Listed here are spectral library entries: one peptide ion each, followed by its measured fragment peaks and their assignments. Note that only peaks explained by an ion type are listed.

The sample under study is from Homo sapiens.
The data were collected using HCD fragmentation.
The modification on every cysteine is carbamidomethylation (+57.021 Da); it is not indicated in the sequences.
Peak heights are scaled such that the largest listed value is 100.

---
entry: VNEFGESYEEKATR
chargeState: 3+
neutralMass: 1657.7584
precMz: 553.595
mz_values: [102.055, 120.081, 136.076, 175.119, 197.092, 214.119, 347.204, 475.299, 492.244, 585.275, 604.342, 658.809, 714.326, 723.331, 733.384, 780.350, 896.450, 983.480, 1169.545]
intensity_values: [27, 45, 33, 24, 25, 47, 22, 22, 39, 100, 30, 71, 26, 30, 44, 22, 29, 55, 38]
ion: ["immonium E", "immonium F", "immonium Y", "y1", "b2-NH3", "b2", "y3", "y4", "y8++", "y10++", "y5", "y11++", "y12-H2O++", "y12++", "y6", "y13++", "y7", "y8", "y10"]
Assignment confidence: 0.99